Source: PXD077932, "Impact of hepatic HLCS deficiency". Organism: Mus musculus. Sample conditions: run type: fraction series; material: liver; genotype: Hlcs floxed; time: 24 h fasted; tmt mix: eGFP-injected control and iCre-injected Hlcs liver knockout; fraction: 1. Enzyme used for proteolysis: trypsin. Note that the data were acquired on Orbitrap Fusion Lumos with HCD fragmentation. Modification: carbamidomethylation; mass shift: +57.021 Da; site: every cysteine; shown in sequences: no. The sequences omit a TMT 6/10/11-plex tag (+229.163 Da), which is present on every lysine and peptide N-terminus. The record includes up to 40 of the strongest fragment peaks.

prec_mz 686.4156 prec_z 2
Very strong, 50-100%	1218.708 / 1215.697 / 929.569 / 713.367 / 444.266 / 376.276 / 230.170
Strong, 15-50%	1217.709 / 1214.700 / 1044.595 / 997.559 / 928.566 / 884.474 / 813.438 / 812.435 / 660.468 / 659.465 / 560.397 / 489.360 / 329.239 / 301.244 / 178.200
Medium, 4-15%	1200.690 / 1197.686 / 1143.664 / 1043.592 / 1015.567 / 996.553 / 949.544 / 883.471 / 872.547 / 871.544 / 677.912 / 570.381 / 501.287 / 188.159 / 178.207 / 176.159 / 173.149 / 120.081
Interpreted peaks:
| m/z | ion |
|---|---|
| 230.170 | whole tag |
| 301.244 | a1 |
| 329.239 | b1 |
| 376.276 | y1 |
| 444.266 | b2 |
| 489.360 | y2 |
| 501.287 | b3 |
| 560.397 | y3 |
| 659.465 | y4 |
| 713.367 | b5 |
| 812.435 | b6 |
| 871.544 | y6 |
| 883.471 | b7 |
| 928.566 | y7 |
| 996.553 | b8 |
| 1043.592 | y8 |
Best hit: VDGPDVALK
How sure: confident, 99%
Modifications: only the fixed ones; Theoretical neutral mass: 1370.8175 Da; Mass error: -0.6 ppm; Backbone bonds with an ion: 7 of 8; Protein match: Protein transport protein Sec31A (Sec31a, Q3UPL0); Species: Mus musculus; Measured neutral mass: 1370.817 Da; Order not fixed by the main ion series: P4-D5